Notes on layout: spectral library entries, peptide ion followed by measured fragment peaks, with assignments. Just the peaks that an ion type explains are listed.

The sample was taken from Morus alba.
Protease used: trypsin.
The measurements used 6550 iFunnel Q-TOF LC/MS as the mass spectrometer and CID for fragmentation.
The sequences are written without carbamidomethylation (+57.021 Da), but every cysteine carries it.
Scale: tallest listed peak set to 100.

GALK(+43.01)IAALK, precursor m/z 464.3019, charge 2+
[86.095,100] = L/I immonium
[101.070,15] = a2
[129.065,17] = b2
[129.104,20] = y1-H2O
[260.199,17] = y2
[331.231,26] = y3
[369.248,20] = IAAL internal
[396.216,19] = b4-NH3
[400.277,17] = y7²⁺
[509.310,17] = b5-NH3
[515.357,37] = y5
[686.453,26] = y6
P(correct): 90%

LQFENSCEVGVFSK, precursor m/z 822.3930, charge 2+
[86.095,42] = L/I immonium
[234.143,29] = y2
[242.149,100] = b2
[381.212,27] = y3
[389.223,14] = b3
[537.300,33] = y5
[632.296,22] = b5
[701.817,38] = y12²⁺
[1126.511,19] = y10
[1255.545,36] = y11
[1402.617,24] = y12
P(correct): 99%